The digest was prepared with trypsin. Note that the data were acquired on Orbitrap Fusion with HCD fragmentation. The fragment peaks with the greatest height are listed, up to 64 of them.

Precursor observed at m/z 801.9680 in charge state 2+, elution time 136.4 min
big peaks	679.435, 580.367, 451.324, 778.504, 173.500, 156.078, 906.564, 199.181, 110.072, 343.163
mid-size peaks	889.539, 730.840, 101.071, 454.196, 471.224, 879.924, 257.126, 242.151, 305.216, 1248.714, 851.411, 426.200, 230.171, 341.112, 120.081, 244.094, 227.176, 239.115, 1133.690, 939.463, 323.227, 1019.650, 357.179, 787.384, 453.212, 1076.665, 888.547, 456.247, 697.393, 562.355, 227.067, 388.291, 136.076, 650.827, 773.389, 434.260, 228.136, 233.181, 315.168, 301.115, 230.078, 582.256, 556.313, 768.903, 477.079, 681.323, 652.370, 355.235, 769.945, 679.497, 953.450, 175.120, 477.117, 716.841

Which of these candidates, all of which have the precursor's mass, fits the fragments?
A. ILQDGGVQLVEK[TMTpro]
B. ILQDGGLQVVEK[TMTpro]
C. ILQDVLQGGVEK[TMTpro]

Candidate B.

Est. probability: 0.90
Ions assigned:
immonium Q 101.07
a2 199.18
b2 227.18
QV internal 228.14
DGG internal 230.08
LQ internal 242.15
QD internal 244.09
QDG internal 301.12
whole tag 305.22
DGGL internal 343.16
b3 355.24
LQD internal 357.18
y1 451.32
QVVE internal 456.25
y2-H2O 562.36
y2 580.37
y3 679.44
b7 697.39
y4 778.50
y5-H2O 888.55
y5-NH3 889.54
y5 906.56
y6 1019.65
y7 1076.67
y8 1133.69
y9 1248.71